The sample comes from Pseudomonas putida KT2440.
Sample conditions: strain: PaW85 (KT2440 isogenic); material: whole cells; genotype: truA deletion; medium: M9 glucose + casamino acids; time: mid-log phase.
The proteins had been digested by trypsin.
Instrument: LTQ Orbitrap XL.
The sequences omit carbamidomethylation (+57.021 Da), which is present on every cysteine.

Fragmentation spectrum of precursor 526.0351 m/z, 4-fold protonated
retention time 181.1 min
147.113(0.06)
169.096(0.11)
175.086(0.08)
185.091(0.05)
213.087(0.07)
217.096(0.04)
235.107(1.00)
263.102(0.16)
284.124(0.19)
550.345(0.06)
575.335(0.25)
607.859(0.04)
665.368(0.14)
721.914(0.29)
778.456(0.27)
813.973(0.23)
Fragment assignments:
ion	m/z
y1	147.11
y9^2+	550.35
y10^2+	607.86
y11^2+	665.37
y12^2+	721.91
y13^2+	778.46
y14^2+	813.97
y15^3+	575.34
b2	263.10
a2	235.11
int PA	169.10
int DP-CO	185.09
int DP	213.09
int DPA	284.12
Best match: DFDPALLDDKLLREEALK
Estimated confidence: almost certain, 99%
Molecular formula: C94H153N23O31 | Calculated mass: 2100.1103 Da | Explained intensity: 96% | Backbone bonds with an ion: 9 of 17 | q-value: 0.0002 | Species: Pseudomonas putida